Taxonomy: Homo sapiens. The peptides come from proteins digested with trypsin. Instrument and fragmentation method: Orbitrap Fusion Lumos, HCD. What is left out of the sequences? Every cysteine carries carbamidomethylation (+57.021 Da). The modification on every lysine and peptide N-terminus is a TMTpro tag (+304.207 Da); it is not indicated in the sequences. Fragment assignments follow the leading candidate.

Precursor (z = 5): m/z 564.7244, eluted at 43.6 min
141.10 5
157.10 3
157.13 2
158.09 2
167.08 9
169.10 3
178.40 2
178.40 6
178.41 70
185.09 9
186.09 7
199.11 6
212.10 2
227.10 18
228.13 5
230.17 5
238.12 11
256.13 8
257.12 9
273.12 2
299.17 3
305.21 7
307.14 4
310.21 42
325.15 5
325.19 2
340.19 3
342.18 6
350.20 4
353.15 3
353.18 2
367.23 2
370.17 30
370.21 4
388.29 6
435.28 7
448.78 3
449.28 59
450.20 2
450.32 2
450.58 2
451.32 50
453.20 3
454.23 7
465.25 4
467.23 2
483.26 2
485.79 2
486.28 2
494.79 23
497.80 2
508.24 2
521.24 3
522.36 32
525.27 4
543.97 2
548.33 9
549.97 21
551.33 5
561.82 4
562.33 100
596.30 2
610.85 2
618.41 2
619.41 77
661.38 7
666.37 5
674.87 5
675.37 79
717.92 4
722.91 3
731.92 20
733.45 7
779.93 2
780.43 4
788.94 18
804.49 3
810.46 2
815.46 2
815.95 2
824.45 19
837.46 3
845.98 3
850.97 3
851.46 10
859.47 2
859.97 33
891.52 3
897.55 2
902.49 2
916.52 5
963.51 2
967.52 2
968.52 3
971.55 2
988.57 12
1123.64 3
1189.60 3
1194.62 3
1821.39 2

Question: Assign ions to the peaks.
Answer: internal PA-CO at 141.10, internal PS-CO at 157.10, internal NA-CO at 158.09, internal PS-H2O at 167.08, internal PA at 169.10, internal PS at 185.09, internal NA at 186.09, internal PE-CO at 199.11, internal NP at 212.10, internal PE at 227.10, internal LN at 228.13, internal PSA-H2O at 238.12, internal PSA at 256.13, internal NAA at 257.12, internal SAN at 273.12, internal LNA at 299.17, cleaved tag at 305.21, y3++ at 310.21, internal PEL at 340.19, y4++ at 367.23, internal PSAN at 370.17, internal LNAA at 370.21, b2++ at 449.28, y1 at 451.32, internal PEPE at 453.20, internal PELN at 454.23, b1 at 465.25, internal PSANP at 467.23, y7-H2O++ at 485.79, y7-NH3++ at 486.28, y7++ at 494.79, b3++ at 497.80, y2 at 522.36, internal PELNA at 525.27, y8++ at 551.33, b4++ at 562.33, internal PELNAA at 596.30, b5++ at 610.85, y3 at 619.41, b6-H2O++ at 666.37, b6++ at 675.37, b7-H2O++ at 722.91, b7++ at 731.92, y4 at 733.45, b8-H2O++ at 779.93, b8-NH3++ at 780.43, b8++ at 788.94, y5 at 804.49, b9-H2O++ at 815.46, b9-NH3++ at 815.95, b9++ at 824.45, b10-H2O++ at 850.97, b10-NH3++ at 851.46, b10++ at 859.97, y6 at 891.52, b2 at 897.55, b11++ at 916.52, y7-NH3 at 971.55, y7 at 988.57, b4 at 1123.64

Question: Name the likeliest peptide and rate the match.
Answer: CKPEPELNAAIPSANPAK
Assignment confidence: 99%

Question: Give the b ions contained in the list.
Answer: b1, b2, b3, b4, b5, b6, b7, b8, b9, b10 and b11.

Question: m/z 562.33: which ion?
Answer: The ion b4++ accounts for m/z 562.33: the first 4 residues (CKPE), charge 2+.